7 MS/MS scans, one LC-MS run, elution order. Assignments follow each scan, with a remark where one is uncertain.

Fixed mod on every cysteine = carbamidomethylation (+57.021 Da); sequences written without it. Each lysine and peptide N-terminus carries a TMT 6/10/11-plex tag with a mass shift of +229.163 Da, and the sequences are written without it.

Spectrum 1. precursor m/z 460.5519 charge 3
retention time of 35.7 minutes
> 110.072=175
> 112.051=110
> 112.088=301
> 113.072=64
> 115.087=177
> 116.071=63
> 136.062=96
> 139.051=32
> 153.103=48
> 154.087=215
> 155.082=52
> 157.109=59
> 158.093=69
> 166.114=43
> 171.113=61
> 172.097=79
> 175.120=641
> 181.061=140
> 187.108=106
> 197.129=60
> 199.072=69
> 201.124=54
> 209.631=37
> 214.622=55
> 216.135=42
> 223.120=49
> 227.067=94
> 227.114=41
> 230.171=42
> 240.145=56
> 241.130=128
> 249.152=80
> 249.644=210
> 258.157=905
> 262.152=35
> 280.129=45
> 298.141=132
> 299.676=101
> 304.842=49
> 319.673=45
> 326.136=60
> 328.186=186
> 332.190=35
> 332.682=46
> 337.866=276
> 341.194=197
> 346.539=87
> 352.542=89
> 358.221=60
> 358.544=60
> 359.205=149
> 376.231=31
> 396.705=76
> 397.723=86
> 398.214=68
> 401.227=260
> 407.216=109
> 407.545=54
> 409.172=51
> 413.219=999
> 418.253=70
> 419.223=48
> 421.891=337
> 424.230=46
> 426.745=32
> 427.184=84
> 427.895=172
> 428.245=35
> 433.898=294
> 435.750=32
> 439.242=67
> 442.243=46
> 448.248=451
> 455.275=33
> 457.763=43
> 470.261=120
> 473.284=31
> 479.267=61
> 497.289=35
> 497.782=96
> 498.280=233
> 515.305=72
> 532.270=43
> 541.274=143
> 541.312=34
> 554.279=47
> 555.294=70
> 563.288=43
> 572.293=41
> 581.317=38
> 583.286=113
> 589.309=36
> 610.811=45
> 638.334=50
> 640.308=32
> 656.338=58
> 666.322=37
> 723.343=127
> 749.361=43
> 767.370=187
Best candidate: M(ox)SPHS(ph)PSRR
Conf.: uncertain, 50%
Alternative assignments: M(ox)S(ph)PHSPSRR, outside chance, 35%
Localization is not certain.
Protein's organism: Mus musculus
Marked peaks (top candidate):
110.072	H immonium
112.088	R-NH3 immonium
157.109	y1-H2O
158.093	y1-NH3
166.114	y2++
175.120	y1
209.631	y3++
230.171	cleaved tag
249.152	y4-H2O++
249.644	y4-NH3++
258.157	y4++
341.194	internal PSR
401.227	y3-NH3
418.253	y3
427.895	precursor-H3PO4+++
498.280	y4-NH3
515.305	y4
554.279	b8-H3PO4++
767.370	b5-H3PO4

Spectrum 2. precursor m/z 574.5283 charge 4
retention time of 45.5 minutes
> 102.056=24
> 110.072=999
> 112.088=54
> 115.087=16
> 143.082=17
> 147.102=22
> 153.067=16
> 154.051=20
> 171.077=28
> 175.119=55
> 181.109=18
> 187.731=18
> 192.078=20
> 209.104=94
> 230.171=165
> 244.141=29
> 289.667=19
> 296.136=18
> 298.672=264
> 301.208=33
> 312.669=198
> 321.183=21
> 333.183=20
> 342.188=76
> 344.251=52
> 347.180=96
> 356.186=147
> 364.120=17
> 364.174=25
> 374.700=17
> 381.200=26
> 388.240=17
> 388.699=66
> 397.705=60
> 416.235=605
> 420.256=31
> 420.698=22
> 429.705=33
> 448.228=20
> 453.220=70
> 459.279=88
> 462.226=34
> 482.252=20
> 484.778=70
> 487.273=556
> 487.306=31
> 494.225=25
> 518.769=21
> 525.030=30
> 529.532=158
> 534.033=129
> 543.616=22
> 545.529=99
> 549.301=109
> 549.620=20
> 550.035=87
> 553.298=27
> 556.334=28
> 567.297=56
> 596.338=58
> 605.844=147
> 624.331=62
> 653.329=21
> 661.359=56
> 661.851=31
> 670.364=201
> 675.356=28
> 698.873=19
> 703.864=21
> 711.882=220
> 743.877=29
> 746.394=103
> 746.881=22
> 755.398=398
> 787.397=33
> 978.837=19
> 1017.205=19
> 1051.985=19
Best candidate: ADAHSM(ox)ELEEKTHS(ph)R
Conf.: probable, 85%
Alternative assignments: ADAHSM(ox)ELEEKT(ph)HSR, outside chance, 15%
Localization is not certain.
Protein's organism: Mus musculus; Residues the ladder does not order: L8-S14
Marked peaks (top candidate):
102.056	E immonium
110.072	H immonium
112.088	R-NH3 immonium
175.119	y1
181.109	internal AH-CO
209.104	internal AH
230.171	cleaved tag
244.141	y2-H3PO4
296.136	internal AHS
301.208	b1
312.669	b4++
347.180	b5-H2O++
356.186	b5++
364.120	internal SM(ox)E
381.200	y3-H3PO4
388.240	a2
416.235	b2
420.256	y5-H3PO4++
420.698	b6-H2O++
429.705	b6++
459.279	a3
482.252	y4-H3PO4
484.778	y6-H3PO4++
487.273	b3
487.306	internal EK
494.225	b7++
549.301	y7-H3PO4++
550.035	precursor-H3PO4++++
596.338	a4
605.844	y8-H3PO4++
624.331	b4
670.364	y9-H3PO4++
743.877	y10-H3PO4++
787.397	y11-H3PO4++
1051.985	b14-H2O++

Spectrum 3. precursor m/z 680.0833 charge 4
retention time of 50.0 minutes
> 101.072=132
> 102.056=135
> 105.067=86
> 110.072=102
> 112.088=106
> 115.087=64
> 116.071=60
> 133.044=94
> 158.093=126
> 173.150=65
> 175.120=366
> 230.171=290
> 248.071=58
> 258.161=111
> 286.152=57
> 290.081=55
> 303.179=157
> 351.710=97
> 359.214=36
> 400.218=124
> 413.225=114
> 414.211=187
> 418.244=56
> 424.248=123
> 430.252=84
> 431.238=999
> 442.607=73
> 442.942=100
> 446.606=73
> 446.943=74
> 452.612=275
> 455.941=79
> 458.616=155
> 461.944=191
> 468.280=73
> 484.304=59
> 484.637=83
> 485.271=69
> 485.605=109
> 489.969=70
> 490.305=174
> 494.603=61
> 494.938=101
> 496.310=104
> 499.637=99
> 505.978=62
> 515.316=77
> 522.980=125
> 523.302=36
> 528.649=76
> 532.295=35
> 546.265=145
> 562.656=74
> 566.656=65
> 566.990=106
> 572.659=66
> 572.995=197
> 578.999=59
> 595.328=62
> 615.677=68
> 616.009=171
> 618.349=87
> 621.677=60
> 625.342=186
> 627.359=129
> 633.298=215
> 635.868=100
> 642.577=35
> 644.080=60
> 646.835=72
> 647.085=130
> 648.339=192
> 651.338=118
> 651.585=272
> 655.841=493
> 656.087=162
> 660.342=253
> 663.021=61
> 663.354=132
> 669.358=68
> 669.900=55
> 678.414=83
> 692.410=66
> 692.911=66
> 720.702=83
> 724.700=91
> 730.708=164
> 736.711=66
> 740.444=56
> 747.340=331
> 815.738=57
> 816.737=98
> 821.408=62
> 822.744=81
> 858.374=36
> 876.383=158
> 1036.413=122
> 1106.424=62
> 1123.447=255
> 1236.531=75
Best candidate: ERQSS(ph)KNLLSCENSDQGAR
Conf.: favoured, 65%
Alternative assignments: ERQS(ph)SKNLLSCENSDQGAR, outside chance, 35%
Localization is not certain.
Protein's organism: Mus musculus
Marked peaks (top candidate):
101.072	Q immonium
102.056	E immonium
112.088	R-NH3 immonium
133.044	C(cam) immonium
158.093	y1-NH3
175.120	y1
230.171	cleaved tag
258.161	b2++
286.152	y3-NH3
303.179	y3
359.214	b1
400.218	b5-H3PO4++
413.225	y4-H2O
414.211	y4-NH3
431.238	y4
494.603	b8+++
494.938	b8+++ isotope
515.316	b2
532.295	b9+++
546.265	y5
633.298	y6
635.868	b7-H3PO4++
692.410	b8-H3PO4++
692.911	b8-H3PO4++ isotope
747.340	y7
858.374	y8-H2O
876.383	y8
1036.413	y9
1106.424	y10-NH3
1123.447	y10
1236.531	y11

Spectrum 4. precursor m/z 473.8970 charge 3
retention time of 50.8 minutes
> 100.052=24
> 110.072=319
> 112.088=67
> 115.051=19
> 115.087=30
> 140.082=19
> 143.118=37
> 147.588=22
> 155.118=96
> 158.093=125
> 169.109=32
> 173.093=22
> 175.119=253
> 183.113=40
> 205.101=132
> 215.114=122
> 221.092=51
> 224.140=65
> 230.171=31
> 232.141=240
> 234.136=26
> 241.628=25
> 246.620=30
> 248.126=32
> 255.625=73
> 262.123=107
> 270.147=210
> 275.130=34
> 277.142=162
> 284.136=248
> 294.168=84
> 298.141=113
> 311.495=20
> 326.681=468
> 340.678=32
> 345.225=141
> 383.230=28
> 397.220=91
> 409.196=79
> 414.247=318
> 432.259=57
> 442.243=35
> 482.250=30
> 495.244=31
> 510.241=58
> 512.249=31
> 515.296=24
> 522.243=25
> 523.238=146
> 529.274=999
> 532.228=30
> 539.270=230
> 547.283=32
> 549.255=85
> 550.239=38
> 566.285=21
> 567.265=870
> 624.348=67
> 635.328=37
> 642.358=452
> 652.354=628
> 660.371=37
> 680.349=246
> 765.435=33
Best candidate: DHGISLS(ph)EPR
Conf.: uncertain, 45%
Alternative assignments: DHGIS(ph)LSEPR, outside chance, 15%
Localization is not certain.
Marked peaks (top candidate):
110.072	H immonium
158.093	y1-NH3
175.119	y1
241.628	b2++
326.681	b4++
482.250	b2
510.241	b7++
539.270	b3
652.354	b4

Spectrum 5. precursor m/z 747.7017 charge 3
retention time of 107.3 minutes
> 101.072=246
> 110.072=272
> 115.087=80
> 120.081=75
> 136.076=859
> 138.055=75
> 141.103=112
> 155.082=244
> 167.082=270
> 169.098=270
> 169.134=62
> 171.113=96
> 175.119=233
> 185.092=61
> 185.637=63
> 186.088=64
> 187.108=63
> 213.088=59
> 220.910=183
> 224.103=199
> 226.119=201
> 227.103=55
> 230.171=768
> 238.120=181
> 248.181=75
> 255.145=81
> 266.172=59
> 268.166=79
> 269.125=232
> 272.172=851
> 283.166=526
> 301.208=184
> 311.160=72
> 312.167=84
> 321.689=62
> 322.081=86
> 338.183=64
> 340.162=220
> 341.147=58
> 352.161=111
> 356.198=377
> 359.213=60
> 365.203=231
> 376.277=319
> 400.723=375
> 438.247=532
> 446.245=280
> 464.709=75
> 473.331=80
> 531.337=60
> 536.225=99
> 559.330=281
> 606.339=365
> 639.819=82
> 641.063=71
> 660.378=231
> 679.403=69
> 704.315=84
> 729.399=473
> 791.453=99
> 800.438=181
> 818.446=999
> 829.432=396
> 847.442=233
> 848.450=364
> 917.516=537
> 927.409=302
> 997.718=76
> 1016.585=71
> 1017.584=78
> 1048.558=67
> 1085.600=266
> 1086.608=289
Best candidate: ESITSAVVS(ph)LPGSPAPS(ph)PR
Conf.: uncertain, 55%
Alternative assignments: ESITSAVVSLPGS(ph)PAPS(ph)PR, uncertain, 45%
Localization is not certain.
Protein's organism: Mus musculus
Marked peaks (top candidate):
175.119	y1
230.171	cleaved tag
255.145	y2-NH3
268.166	internal LPG
272.172	y2
359.213	b1
438.247	y4-H3PO4
446.245	b2
531.337	a3
536.225	y4
559.330	b3
606.339	y6-H3PO4
660.378	b4
704.315	y6
729.399	b5-H2O
800.438	b6-H2O
818.446	b6
847.442	y9-H3PO4
917.516	b7
927.409	y9-H2O
1016.585	b8
1017.584	b8 isotope
1085.600	b9-H3PO4
1086.608	b9-H3PO4 isotope

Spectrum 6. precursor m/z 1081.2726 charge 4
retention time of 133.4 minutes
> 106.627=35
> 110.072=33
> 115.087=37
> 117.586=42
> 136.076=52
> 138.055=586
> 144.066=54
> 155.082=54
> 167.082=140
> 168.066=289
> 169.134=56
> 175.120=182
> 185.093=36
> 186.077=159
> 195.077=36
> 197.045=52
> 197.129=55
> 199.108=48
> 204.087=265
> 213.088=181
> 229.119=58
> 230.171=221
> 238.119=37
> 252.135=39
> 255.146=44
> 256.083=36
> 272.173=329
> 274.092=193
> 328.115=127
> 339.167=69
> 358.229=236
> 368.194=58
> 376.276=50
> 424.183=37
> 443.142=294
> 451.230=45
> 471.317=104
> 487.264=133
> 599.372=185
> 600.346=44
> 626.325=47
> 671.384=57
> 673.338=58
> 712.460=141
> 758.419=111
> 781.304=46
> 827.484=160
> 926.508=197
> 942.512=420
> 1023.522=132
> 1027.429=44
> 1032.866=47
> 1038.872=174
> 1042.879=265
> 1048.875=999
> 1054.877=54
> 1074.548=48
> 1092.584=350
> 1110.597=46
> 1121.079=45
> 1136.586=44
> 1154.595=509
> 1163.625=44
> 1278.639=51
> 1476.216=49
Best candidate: QLQIDDPDPVGNTALPDDDPTASVELDAPS(ph)PASALSQPR
Conf.: probable, 90%
Protein's organism: Mus musculus; Residues the ladder does not order: P7-D8, P9-S30, P31-A32, S36-Q37
Marked peaks:
175.120	y1
230.171	cleaved tag
255.146	y2-NH3
272.173	y2
328.115	internal DDP
358.229	b1
368.194	internal PVGN
443.142	internal DDPD
471.317	b2
487.264	y4
599.372	b3
600.346	y5
671.384	y6
712.460	b4
758.419	y7
827.484	b5
926.508	y9
942.512	b6
1092.584	y11-H3PO4
1136.586	b8-H2O
1154.595	b8
1163.625	y12-H3PO4
1278.639	y13-H3PO4

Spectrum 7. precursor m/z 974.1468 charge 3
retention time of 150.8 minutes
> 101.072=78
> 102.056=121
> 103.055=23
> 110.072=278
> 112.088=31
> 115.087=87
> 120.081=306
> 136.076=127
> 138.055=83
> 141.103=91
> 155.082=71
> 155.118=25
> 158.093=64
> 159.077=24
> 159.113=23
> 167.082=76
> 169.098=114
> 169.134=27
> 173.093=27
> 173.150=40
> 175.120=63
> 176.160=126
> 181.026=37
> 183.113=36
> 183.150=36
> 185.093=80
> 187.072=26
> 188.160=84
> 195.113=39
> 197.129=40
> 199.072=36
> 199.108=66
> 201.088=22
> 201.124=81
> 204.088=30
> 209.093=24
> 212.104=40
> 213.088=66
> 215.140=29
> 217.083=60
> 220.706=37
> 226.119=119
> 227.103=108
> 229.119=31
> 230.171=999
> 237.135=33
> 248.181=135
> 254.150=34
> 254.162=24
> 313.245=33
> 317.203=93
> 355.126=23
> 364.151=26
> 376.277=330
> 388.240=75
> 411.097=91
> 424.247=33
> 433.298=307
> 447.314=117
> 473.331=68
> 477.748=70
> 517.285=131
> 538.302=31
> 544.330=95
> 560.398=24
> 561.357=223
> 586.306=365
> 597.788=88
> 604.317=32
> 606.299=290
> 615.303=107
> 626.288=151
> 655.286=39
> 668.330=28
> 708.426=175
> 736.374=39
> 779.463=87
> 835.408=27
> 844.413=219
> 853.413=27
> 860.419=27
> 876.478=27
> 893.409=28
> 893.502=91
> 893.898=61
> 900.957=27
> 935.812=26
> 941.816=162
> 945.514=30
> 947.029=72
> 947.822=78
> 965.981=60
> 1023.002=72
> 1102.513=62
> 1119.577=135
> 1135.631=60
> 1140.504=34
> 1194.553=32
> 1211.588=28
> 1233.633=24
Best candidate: SAES(ph)PRDAADLFTDLENAFQGK
Conf.: secure, 99%
Residues the ladder does not order: S4-D10, L11-D14, L15-E16
Marked peaks:
101.072	Q immonium
102.056	E immonium
112.088	R-NH3 immonium
120.081	F immonium
230.171	cleaved tag
317.203	b1
364.151	internal FTD
376.277	y1
388.240	b2
433.298	y2
477.748	b7-H3PO4++
517.285	b3
544.330	y3-NH3
561.357	y3
586.306	b4-H3PO4
606.299	b10-H3PO4++
626.288	internal PRDAAD
655.286	b10++
708.426	y4
736.374	b12-H3PO4++
779.463	y5
844.413	b14-H3PO4++
876.478	y6-NH3
893.502	y6
900.957	b15-H3PO4++
1135.631	y8
1211.588	b10-H3PO4
1233.633	y9-NH3

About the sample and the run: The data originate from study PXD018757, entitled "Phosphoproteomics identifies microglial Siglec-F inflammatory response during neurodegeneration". Species sampled: Mus musculus. Conditions of this sample: method: TMT labelled, phosphopeptide enrichment, LC-MS/MS. For digestion, trypsin was used. Fragmentation | HCD.